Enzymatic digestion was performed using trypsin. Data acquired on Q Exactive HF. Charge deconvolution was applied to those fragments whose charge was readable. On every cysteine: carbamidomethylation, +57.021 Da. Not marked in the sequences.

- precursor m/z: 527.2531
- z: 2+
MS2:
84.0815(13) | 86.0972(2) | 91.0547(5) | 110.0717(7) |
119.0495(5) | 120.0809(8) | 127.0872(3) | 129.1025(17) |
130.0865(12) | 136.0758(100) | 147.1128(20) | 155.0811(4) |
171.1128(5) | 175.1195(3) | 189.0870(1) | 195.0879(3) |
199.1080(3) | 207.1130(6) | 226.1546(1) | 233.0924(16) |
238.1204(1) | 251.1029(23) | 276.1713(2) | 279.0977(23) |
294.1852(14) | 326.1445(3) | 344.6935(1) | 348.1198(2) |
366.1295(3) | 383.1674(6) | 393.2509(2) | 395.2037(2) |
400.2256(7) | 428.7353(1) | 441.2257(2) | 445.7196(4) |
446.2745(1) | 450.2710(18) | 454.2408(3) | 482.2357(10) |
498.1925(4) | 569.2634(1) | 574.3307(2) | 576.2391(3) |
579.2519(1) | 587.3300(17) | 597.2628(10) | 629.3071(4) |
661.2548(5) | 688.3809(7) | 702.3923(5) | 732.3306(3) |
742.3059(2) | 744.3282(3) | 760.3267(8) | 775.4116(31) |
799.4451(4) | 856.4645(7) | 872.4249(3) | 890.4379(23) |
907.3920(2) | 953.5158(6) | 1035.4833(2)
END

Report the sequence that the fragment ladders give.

Precursor neutral mass is 1052.492 Da (m/z 527.2531, charge state 2+).

y ladder (C-terminus first), start = water + proton (19.018):
y1 147.1128: +128.0950 = K
y2 294.1852: +147.0724 = F
y3 393.2509: +99.0657 = V
y4 450.2710: +57.0201 = G
y5 587.3300: +137.0590 = H
y6 688.3809: +101.0509 = T
y7 775.4116: +87.0307 = S
y8 890.4379: +115.0263 = D
Subtracting the last y ion from MH+: 163.06 = Y

b series | from N-terminus | start H+ (1.007):
b2 279.0977: +278.0904 = a gap that may be D + Y, or F + M, or M + M(+15.99) (this step gives no order)
b3 366.1295: +87.0318 = S
b ion 661.2548: +295.1253 = a gap of unknown composition
b ion 760.3267: +99.0719 = V
b ion 907.3920: +147.0653 = F
Between the last b ion and the whole peptide (MH+ - H2O): 128.10 = K

The matching peptide is YDSTHGVFK; 1052.493 Da is its calculated mass.

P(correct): 99%
Labelled peaks: 147.1128 (y1), 294.1852 (y2), 393.2509 (y3), 450.2710 (y4), 587.3300 (y5), 688.3809 (y6), 344.6935 (y6++), 775.4116 (y7), 890.4379 (y8), 445.7196 (y8++), 279.0977 (b2), 366.1295 (b3), 661.2548 (b6), 760.3267 (b7), 907.3920 (b8), 129.1025 (y1-H2O), 130.0865 (y1-NH3), 276.1713 (y2-H2O), 872.4249 (y8-H2O), 348.1198 (b3-H2O), 742.3059 (b7-H2O), 251.1029 (a2), 732.3306 (a7), 189.0870 (internal-ST), 195.0879 (internal-HG), 326.1445 (internal-STH), 383.1674 (internal-STHG), 395.2037 (internal-THGV), 441.2257 (internal-HGVF), 84.0815 (Imm-K-NH3), 110.0717 (Imm-H), 120.0809 (Imm-F), 136.0758 (Imm-Y)